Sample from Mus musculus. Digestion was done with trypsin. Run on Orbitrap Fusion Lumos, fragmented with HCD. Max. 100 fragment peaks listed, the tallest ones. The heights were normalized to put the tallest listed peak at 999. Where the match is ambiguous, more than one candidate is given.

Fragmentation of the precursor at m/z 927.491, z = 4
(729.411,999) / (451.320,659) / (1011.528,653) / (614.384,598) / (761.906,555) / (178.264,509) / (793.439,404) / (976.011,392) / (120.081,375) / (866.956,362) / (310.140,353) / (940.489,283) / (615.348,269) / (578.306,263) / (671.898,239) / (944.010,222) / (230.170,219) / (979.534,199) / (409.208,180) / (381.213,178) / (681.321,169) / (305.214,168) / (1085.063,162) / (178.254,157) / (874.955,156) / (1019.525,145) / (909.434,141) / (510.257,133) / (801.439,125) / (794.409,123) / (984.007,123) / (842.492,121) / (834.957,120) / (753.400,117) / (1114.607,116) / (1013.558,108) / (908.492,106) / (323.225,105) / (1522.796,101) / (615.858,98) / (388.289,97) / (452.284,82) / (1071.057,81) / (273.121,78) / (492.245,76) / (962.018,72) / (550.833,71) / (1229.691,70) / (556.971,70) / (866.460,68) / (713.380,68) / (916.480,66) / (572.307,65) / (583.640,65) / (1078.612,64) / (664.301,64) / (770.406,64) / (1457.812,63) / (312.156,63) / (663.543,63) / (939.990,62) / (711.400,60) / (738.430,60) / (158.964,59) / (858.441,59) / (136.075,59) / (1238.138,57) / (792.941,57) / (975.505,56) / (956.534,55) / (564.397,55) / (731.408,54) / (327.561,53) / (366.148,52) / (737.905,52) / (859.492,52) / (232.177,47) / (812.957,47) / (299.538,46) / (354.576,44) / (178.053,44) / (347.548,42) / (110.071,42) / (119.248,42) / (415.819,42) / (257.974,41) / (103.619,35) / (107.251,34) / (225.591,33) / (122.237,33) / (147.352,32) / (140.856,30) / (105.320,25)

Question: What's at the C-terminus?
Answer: Lysine, i.e. K.

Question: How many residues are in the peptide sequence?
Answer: 24 residues long.

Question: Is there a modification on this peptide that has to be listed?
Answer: Yes. Modification list: a TMTpro tag on the N-terminus, a TMTpro tag on K3, dioxidation on M9 and a TMTpro tag on K24.

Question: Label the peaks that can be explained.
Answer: 451.320 is y1, 614.384 is y2, 729.411 is y3, 842.492 is y4, 956.534 is y5, 1013.558 is y6, 1114.607 is y7, 713.380 is y10++, 1522.796 is y11, 761.906 is y11++, 452.284 is b1, 550.833 is b4++, 1229.691 is b5, 671.898 is b6++, 1457.812 is b7, 793.439 is b8++, 874.955 is b9++, 984.007 is b11++, 1019.525 is b12++, 711.400 is y3-H2O, 753.400 is y11-NH3++, 273.121 is int. TGN, 310.140 is int. PPD, 312.156 is int. PDV, 409.208 is int. PPDV, 510.257 is int. PPDVT, 120.081 is Imm-F, 136.075 is Imm-Y, 305.214 is tag ion

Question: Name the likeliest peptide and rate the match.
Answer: (tmtpro)-FSK(tmtpro)EEIDQM(diox)FAAFPPDVTGNLDYK(tmtpro) (0.90)

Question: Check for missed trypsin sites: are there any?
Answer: Cleavage did not occur after K3; the total is 1.